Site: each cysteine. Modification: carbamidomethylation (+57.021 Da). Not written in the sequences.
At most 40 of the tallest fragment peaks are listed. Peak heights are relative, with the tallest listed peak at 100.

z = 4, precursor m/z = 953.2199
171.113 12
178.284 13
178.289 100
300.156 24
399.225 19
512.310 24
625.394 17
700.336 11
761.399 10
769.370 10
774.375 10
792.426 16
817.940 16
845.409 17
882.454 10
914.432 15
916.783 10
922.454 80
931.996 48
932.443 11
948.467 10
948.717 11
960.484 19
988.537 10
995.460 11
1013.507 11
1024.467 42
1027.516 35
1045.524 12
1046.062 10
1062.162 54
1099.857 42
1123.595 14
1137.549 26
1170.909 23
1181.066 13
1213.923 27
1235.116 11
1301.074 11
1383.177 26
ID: AAIEEM(+15.99)LASLPAEW(+31.99)CNIDILVNNAGLALGMEPAHK
How sure: very low
Neutral mass: 3808.850 Da
Ions assigned: {"761.399": "y15^2", "769.370": "y7", "774.375": "b7", "817.940": "y16^2", "845.409": "b8", "882.454": "y8", "914.432": "b9-H2O", "922.454": "y25^3", "931.996": "y18^2", "932.443": "b9", "948.717": "precursor-H2O^4", "988.537": "y19^2", "1027.516": "b10-H2O", "1045.524": "b10", "1123.595": "y11", "1383.177": "y25^2"}

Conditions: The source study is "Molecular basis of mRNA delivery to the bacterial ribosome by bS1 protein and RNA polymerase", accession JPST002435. In terms of species, the sample is from Escherichia coli. Conditions of this sample: fraction: peptide SEC fraction 5. Digestion enzyme: trypsin. The instrument was Orbitrap Fusion Lumos, and the fragmentation method was HCD.